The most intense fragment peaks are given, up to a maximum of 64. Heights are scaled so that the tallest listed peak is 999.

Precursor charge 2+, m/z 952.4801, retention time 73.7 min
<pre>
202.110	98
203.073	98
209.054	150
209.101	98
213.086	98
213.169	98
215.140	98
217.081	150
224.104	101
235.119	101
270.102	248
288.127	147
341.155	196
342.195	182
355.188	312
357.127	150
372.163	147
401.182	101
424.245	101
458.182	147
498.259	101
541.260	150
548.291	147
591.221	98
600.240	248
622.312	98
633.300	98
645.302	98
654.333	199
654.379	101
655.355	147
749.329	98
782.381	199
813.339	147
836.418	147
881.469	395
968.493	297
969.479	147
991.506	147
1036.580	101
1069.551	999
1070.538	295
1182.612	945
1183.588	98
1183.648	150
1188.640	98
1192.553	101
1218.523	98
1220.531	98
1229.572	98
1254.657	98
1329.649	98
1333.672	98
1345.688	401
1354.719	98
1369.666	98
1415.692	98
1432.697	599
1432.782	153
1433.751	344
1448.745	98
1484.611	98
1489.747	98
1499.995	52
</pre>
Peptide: EGTIASYITSVQGFQFR
Reliability: 99%
Molecular formula: C86H130N22O27 | Precursor error: -1.0 ppm | Intensity explained: 38% | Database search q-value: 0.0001 | Neutral mass: 1902.946 Da | Order not shown by the fragments: E1-A5, G13-R17
Marked peaks: b6-H2O at 541.260, y5 at 654.333, y6 at 782.381, y7 at 881.469, y8 at 968.493, y9 at 1069.551, y10 at 1182.612, y11 at 1345.688, y12-NH3 at 1415.692, y12 at 1432.697

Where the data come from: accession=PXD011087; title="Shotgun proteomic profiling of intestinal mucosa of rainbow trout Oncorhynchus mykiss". The sample comes from Oncorhynchus mykiss. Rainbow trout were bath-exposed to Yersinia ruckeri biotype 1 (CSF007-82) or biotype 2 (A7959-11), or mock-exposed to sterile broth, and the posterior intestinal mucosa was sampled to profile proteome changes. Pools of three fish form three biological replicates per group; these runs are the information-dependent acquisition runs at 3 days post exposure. The sample: material: posterior intestinal mucosa; treatment: mock exposure (sterile tryptic soya broth); time: 3 days post exposure; extract: FASP tryptic digest. Digestion of the proteins employed trypsin. Instrument: TripleTOF 5600.